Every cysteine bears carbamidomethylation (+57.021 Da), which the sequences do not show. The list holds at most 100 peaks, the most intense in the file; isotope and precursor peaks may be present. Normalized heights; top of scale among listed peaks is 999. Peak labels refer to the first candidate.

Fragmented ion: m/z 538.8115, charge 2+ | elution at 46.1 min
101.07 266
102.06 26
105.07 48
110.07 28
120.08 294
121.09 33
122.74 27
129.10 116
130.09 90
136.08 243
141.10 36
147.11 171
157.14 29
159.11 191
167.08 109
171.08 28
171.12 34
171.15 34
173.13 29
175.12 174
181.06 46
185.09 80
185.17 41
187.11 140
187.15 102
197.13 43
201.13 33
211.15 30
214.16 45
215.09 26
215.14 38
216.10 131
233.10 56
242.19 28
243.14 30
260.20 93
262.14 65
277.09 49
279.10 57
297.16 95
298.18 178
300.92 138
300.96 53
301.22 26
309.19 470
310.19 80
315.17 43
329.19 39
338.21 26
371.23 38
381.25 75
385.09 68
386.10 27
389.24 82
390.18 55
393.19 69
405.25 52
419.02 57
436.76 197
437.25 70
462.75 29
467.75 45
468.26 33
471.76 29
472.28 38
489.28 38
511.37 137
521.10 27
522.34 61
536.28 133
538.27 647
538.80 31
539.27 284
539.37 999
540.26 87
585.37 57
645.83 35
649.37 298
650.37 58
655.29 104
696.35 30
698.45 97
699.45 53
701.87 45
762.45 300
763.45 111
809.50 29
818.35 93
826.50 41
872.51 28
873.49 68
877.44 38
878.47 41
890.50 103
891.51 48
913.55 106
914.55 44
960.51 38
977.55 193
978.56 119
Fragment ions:
101.07  immonium Q
102.06  immonium E
129.10  y1-H2O
130.09  y1-NH3
147.11  y1
159.11  a2
187.11  b2
242.19  y2-H2O
260.20  y2
297.16  b3-H2O
315.17  b3
329.19  internal SQL
371.23  y3-H2O
389.24  y3
390.18  internal LM(ox)E
436.76  y7-H2O^2+
437.25  y7-H2O^2+ iso1
536.28  y4
585.37  y5-CH4SO
649.37  y5
650.37  y5 iso1
698.45  y6-CH4SO
699.45  y6-CH4SO iso1
762.45  y6
763.45  y6 iso1
872.51  y7-H2O
873.49  y7-NH3
913.55  y8-CH4SO
914.55  y8-CH4SO iso1
977.55  y8
978.56  y8 iso1
Assignment: VSQLLM(ox)ELK (confidence 99%)
PTMs: oxidation on M6; Intensity explained: 34%; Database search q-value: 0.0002; Measured neutral mass: 1075.608 Da

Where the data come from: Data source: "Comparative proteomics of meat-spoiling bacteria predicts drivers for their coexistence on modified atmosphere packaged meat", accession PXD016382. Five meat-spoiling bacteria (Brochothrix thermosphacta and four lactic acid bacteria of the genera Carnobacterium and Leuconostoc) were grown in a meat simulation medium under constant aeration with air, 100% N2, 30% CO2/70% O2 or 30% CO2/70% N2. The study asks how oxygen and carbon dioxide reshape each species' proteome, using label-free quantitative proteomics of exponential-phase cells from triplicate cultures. Sample details: material: bacterial cells; medium: meat simulation medium; time: exponential growth phase. The digest was prepared with trypsin. MS instrument: Q Exactive HF-X | fragmentation: HCD.